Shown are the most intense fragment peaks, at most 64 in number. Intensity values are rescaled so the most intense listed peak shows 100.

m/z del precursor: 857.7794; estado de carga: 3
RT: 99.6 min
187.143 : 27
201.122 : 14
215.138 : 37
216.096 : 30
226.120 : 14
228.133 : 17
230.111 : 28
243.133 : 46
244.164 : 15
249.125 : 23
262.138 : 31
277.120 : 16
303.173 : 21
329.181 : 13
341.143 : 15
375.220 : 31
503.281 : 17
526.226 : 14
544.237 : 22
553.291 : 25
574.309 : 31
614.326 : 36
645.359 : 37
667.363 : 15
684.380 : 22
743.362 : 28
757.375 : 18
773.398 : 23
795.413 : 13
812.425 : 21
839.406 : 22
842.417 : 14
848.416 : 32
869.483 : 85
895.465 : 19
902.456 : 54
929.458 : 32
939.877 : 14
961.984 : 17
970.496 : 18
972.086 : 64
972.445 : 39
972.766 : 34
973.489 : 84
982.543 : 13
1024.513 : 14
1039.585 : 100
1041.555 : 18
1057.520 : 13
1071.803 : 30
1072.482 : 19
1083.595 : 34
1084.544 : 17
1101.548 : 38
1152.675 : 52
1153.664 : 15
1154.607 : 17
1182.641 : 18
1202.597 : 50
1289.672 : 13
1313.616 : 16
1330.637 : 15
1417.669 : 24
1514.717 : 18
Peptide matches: {"ELINTLQTQLSQTQAEQAAQLDK": 0.99}
PTMs: none; Chemical formula: C108H183N31O41; Monoisotopic mass: 2570.3188 Da; Mass error: -0.9 ppm; Observed mass: 2570.316 Da; Residues whose order the peaks leave open: E1-L2, I3-L6, Q7-Q9, D22-K23
Ions assigned: 973.49 -> y9, 902.46 -> y8, 1202.60 -> y11, 243.13 -> b2, 1101.55 -> y10, 645.36 -> y6, 215.14 -> a2, 262.14 -> y2, 574.31 -> y5, 375.22 -> y3, 553.29 -> b5-H2O, 1417.67 -> y13, 773.40 -> y7, 684.38 -> b6, 1041.56 -> b9, 757.38 -> y14-NH3 2+, 503.28 -> y4, 1084.54 -> y10-NH3, 1313.62 -> y12-NH3, 667.36 -> b6-NH3, 1330.64 -> y12, 1024.51 -> b9-NH3, 795.41 -> b7-NH3, 329.18 -> internal INT

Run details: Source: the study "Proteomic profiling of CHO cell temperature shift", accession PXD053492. Sample origin: Cricetulus griseus. Enzyme: trypsin. Instrument: Orbitrap Eclipse; fragmentation: HCD.